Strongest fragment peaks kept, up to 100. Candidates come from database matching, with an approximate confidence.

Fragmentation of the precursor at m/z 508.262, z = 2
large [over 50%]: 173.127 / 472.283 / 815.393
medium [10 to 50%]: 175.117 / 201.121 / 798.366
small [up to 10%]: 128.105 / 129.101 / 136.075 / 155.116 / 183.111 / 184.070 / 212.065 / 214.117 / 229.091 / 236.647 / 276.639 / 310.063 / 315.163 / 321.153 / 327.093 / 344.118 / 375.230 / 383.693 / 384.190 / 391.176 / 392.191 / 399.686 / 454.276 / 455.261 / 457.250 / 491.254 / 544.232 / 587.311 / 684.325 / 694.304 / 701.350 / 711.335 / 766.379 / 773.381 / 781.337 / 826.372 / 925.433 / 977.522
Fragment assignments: [(175.12, "y(1) +R"), (375.23, "y(3) +TV"), (472.28, "y(4) +P"), (236.65, "y(4)^2"), (587.31, "y(5) +D"), (701.35, "y(6) +N"), (815.39, "y(7) +N"), (201.12, "b(2) +TV"), (315.16, "b(3) +N"), (544.23, "b(5) +ND"), (454.28, "y(4)-H2O"), (455.26, "y(4)-NH3"), (684.33, "y(6)-NH3"), (798.37, "y(7)-NH3"), (399.69, "y(7)-NH3^2"), (183.11, "b(2)-H2O"), (173.13, "a(2)"), (214.12, "int VN"), (229.09, "int NN"), (344.12, "int NND")]
Match: TVNNDPTVR
Est. probability: 0.99
Alternative assignments: none close
Modified residues: none | Elemental formula: C41H70N14O16 | Observed mass: 1014.509 Da

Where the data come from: The peptides result from digestion with trypsin. MS/MS on Orbitrap Exploris 480, fragmentation by HCD.